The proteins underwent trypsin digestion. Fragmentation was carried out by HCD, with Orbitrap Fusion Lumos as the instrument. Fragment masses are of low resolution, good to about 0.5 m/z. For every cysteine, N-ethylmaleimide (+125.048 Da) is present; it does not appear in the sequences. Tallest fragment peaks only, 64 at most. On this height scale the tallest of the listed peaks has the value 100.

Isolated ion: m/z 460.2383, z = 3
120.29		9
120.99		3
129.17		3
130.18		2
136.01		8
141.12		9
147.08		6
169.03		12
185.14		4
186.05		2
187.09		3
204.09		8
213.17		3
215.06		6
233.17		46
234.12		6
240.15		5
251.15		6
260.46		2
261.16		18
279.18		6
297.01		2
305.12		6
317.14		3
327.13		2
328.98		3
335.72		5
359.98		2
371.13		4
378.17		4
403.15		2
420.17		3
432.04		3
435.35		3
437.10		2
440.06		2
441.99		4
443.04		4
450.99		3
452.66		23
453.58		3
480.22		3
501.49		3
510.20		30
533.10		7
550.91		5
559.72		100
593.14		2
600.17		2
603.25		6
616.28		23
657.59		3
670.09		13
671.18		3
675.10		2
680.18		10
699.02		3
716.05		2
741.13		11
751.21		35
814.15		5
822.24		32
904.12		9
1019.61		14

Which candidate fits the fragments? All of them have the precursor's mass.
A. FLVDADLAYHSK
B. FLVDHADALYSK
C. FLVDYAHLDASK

The peptide is FLVDYAHLDASK (C). The number of matched b and y ions is 12 for A, 11 for B and 18 for C.

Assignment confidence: 99%
Marked peaks: 136.01 is Imm-Y; 147.08 is y1; 233.17 is a2; 261.16 is b2; 305.12 is y3; 335.72 is y6²⁺; 371.13 is y7²⁺; 403.15 is y4-NH3; 420.17 is y4; 452.66 is y8²⁺; 480.22 is b8²⁺; 510.20 is y9²⁺; 533.10 is y5; 559.72 is y10²⁺; 616.28 is y11²⁺; 670.09 is y6; 671.18 is y6 13C; 741.13 is y7; 904.12 is y8; 1019.61 is y9